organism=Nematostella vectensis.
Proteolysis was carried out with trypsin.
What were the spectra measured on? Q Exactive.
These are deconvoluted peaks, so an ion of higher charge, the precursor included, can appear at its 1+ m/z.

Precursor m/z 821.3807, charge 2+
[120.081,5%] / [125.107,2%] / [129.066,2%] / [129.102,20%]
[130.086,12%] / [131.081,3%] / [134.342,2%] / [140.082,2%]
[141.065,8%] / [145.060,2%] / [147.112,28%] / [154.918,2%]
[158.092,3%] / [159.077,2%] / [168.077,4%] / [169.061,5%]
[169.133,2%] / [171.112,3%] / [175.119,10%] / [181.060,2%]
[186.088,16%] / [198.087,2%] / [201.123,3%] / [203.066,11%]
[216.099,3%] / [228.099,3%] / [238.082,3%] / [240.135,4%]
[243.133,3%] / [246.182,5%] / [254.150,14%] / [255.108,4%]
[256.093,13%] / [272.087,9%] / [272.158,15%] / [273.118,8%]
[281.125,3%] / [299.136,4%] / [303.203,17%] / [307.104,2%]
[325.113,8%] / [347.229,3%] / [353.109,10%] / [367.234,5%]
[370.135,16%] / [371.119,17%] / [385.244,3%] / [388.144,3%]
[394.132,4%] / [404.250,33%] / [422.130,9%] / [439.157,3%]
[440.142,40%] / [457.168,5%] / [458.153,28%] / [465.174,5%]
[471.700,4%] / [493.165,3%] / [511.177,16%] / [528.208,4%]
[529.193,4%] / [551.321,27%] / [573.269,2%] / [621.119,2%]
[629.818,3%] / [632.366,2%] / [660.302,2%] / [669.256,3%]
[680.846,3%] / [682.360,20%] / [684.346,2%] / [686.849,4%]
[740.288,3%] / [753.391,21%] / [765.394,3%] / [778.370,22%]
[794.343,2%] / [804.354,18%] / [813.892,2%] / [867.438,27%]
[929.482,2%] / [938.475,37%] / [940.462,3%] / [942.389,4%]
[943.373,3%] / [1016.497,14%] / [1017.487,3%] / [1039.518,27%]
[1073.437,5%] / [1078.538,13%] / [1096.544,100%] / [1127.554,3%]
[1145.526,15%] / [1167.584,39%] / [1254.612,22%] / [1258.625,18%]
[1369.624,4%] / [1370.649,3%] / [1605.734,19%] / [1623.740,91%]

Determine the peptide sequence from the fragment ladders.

The 2+ precursor at m/z 821.3807 corresponds to a neutral mass of 1640.747 Da.

In the y series, reading runs from the C-terminus and begins at water plus a proton (19.018):
y1 147.112: +128.094 = K
y2 246.182: +99.070 = V
y3 303.203: +57.021 = G
y4 404.250: +101.047 = T
y5 551.321: +147.071 = F
y6 682.360: +131.039 = M
y7 753.391: +71.031 = A
y8 867.438: +114.047 = N
y9 938.475: +71.037 = A
y10 1039.518: +101.043 = T
y11 1096.544: +57.026 = G
y12 1167.584: +71.040 = A
y13 1254.612: +87.028 = S
y14 1369.624: +115.012 = D
From the last y ion to the whole peptide (MH+): 272.13 = an unassigned stretch

The b series is read from the N-terminus and starts from a proton (1.007):
b2 186.088: +185.081 = possibly A + N, or G + Q (order not shown)
b3 273.118: +87.030 = S
b4 388.144: +115.026 = D

That gives <gap 185.081>SDSAGTANAMFTGVK; these steps do not settle the rest.

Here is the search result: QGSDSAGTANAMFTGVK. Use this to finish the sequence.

185.081 Da is QG, whose residues add up to 185.080.
The peptide's calculated mass is 1640.746 Da.

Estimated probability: 99%
Peak identities: 120.081 [F immonium], 129.066 [int. AG], 129.102 [y1-18], 130.086 [y1-17], 131.081 [int. SA-28], 141.065 [int. SA-18], 145.060 [int. GS], 147.112 [y1], 158.092 [a2], 159.077 [int. SA], 168.077 [b2-18], 169.061 [b2-17], 186.088 [b2], 198.087 [int. SAG-18], 203.066 [int. SD], 216.099 [int. SAG], 246.182 [y2], 255.108 [b3-18], 256.093 [b3-17], 273.118 [b3], 303.203 [y3], 370.135 [b4-18], 371.119 [b4-17], 388.144 [b4], 404.250 [y4], 457.168 [b5-18], 458.153 [b5-17], 528.208 [b6-18], 529.193 [b6-17], 551.321 [y5], 682.360 [y6], 753.391 [y7], 867.438 [y8], 938.475 [y9], 942.389 [b11-18], 943.373 [b11-17], 1039.518 [y10], 1073.437 [b12-18], 1078.538 [y11-18], 1096.544 [y11], 1167.584 [y12], 1254.612 [y13], 1369.624 [y14]